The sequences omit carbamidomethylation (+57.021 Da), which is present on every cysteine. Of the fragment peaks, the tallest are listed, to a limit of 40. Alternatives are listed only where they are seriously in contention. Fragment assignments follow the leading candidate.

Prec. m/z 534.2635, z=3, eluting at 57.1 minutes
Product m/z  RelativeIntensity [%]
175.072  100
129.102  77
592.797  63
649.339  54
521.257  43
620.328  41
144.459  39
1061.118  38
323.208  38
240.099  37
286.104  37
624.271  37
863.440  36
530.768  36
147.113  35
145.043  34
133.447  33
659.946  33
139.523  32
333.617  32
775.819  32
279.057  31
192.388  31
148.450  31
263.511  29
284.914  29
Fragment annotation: 147.113 (y1), 521.257 (y5), 620.328 (y6), 863.440 (y8), 592.797 (y11++), 649.339 (y12++), 129.102 (y1-H2O), 286.104 (b3-H2O), 175.072 (a2)
Top candidate: DSTLSSFDKVESSAK - strong
Modified residues: none
Calculated mass: 1599.7628 Da
Precursor error: +3.7 ppm
Share of listed intensity explained: 46%
Bond coverage: 6 of 14
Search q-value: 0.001
Protein match: Ankyrin-1-like isoform X1 (LOC113497879, A0A7E5VYS0)
Location: 2405-2419
Taxon: Trichoplusia ni
Observed mass: 1599.769 Da

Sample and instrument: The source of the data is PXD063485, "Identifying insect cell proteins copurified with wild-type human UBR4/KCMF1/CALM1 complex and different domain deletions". The specimen is from Trichoplusia ni. Experimental condition: strain: High Five cells; material: purified recombinant human UBR4/KCMF1/CALM1 complex with copurified insect proteins; extract: HisTrap affinity and size-exclusion purification. Peptides were produced with Asp-N as the protease. These are HCD spectra acquired on Orbitrap Exploris 480.